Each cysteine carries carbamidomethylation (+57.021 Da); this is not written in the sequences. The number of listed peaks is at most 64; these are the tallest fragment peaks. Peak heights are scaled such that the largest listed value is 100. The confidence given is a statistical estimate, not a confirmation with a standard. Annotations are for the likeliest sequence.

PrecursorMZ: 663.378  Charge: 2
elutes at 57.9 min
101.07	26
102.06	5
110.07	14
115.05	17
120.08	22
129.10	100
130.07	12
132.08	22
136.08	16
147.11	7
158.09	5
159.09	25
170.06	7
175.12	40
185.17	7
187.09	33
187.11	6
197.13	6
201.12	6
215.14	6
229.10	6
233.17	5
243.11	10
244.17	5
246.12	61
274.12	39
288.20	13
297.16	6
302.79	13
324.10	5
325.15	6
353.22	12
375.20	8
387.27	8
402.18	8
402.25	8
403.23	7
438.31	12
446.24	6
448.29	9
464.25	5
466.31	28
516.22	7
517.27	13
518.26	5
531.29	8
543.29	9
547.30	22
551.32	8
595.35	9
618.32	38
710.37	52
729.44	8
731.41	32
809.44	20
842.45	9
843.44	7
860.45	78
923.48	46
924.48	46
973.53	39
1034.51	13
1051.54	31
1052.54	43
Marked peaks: 175.12 y1; 402.25 y3; 531.29 y4; 618.32 y5; 731.41 y6; 860.45 y7; 973.53 y8; 551.32 y9^2; 353.22 b3; 466.31 b4; 595.35 b5; 158.09 y1-NH3; 842.45 y7-H2O; 448.29 b4-H2O; 197.13 a2; 438.31 a4; 102.06 imm. E
Possible peptides:
#1 [Glu->pyro-Glu]-EIKIEISELNR (70%)
Measured neutral mass: 1324.741 Da

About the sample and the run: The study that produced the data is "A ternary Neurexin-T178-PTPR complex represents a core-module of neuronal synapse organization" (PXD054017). The study's record names Mus musculus and Rattus norvegicus. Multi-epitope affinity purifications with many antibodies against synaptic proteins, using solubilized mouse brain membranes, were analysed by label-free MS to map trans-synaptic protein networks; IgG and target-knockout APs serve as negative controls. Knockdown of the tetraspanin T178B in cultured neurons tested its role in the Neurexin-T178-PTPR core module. The peptides come from proteins digested with trypsin. Peptide fragmentation: HCD.